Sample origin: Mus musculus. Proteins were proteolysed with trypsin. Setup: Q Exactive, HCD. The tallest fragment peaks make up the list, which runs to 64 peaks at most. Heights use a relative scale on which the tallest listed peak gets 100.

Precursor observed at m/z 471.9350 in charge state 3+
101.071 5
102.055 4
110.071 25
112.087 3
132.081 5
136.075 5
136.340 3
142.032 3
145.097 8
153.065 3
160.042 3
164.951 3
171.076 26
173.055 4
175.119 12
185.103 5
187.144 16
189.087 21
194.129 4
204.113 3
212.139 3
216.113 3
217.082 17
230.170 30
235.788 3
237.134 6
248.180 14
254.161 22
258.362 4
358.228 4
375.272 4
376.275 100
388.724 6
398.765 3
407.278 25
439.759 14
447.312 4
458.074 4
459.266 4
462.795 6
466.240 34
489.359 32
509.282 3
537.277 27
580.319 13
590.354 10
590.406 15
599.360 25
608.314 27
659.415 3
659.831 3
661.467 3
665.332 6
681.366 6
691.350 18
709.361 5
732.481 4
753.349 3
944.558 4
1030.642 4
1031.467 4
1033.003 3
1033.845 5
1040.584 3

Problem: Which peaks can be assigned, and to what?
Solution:
376.28	y1
466.24	internal DPRP
489.36	y2
230.17	cleaved tag
537.28	internal PRPDA
608.31	internal PRPDAA
599.36	y9²⁺
189.09	a2
217.08	b2
590.41	y3
590.35	y9-H2O²⁺
944.56	y7
358.23	y5-NH3²⁺
732.48	y5
112.09	Imm-R-NH3
753.35	b7

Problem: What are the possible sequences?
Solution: TDPRPDAATIK(+229.16)
Reliability: 0.99

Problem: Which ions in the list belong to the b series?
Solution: b2 and b7.

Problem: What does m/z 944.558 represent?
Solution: The ion observed at m/z 944.558 is y7. It represents the last 7 residues (PDAATIK), charge 1+.

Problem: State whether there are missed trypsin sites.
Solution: None were missed.